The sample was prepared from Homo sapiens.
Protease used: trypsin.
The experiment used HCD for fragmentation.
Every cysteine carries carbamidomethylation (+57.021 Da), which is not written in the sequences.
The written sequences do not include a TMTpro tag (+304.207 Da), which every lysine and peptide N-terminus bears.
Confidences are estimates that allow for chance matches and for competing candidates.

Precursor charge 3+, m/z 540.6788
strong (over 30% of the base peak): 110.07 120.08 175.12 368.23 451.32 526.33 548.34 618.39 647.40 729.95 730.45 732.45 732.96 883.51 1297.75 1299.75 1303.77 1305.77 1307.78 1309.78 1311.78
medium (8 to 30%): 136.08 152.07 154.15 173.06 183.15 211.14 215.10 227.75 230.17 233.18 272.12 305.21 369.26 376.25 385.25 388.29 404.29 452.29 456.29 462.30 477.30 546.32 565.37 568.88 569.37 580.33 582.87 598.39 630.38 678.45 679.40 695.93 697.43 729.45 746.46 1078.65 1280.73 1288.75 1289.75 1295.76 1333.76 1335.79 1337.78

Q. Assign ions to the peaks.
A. 175.12 y1 +R, 385.25 y3 +PL, 456.29 y4 +A, 569.37 y5 +L, 697.43 y6 +Q, 883.51 y7 +W, 369.26 b1^2 +K, 462.30 b2^2 +W, 526.33 b3^2 +Q, 582.87 b4^2 +L, 618.39 b5^2 +A, 368.23 y3-17, 305.21 whole tag

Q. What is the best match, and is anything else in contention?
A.
#1 KWQLAPLR	near certain, 99%

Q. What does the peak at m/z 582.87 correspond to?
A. The ion at m/z 582.87 is b4^2, corresponding to the first 4 residues (KWQL), charge 2+.

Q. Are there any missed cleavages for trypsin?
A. Yes; the enzyme missed 1, after K1.